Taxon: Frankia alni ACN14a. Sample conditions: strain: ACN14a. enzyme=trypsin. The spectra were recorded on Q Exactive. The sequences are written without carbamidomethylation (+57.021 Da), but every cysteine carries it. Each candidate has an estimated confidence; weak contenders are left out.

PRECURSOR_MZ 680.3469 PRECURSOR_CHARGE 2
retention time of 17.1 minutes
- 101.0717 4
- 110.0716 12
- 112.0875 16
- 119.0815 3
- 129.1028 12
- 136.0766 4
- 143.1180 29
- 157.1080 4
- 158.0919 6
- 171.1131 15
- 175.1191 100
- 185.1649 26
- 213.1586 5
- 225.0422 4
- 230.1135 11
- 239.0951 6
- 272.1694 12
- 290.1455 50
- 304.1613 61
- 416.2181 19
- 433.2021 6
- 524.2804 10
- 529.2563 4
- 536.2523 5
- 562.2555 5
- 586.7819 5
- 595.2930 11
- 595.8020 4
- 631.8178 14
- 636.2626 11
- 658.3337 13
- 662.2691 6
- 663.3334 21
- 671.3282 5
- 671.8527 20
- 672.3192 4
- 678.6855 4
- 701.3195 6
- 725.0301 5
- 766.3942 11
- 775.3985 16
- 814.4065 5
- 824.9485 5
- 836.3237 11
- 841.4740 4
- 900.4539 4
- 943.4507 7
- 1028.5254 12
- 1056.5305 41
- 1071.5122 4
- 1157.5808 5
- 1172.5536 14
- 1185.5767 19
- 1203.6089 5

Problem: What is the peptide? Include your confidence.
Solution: AVTQEIREEER (99%)

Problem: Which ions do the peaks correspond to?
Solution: 101.0717: imm(Q), 112.0875: imm(R-NH3), 143.1180: a(2), 157.1080: y(1)-H2O, 158.0919: y(1)-NH3, 171.1131: b(2), 175.1191: y(1), 230.1135: TQ internal, 304.1613: y(2), 416.2181: y(6)(2+), 433.2021: y(3), 529.2563: b(5), 536.2523: y(8)-NH3(2+), 562.2555: y(4), 586.7819: y(9)-NH3(2+), 595.2930: y(9)(2+), 701.3195: y(5)-NH3, 814.4065: y(6)-NH3, 943.4507: y(7)-NH3, 1056.5305: b(9), 1071.5122: y(8)-NH3, 1157.5808: a(10), 1172.5536: y(9)-NH3, 1185.5767: b(10)

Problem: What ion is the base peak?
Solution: The signal at m/z 175.1191 corresponds to y(1), namely the last residue (R), charge 1+.

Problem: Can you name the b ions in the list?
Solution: b2, b5, b9 and b10.

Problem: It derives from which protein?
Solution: Ribonuclease J (rnj, Q0RDU7), residues 126 to 136.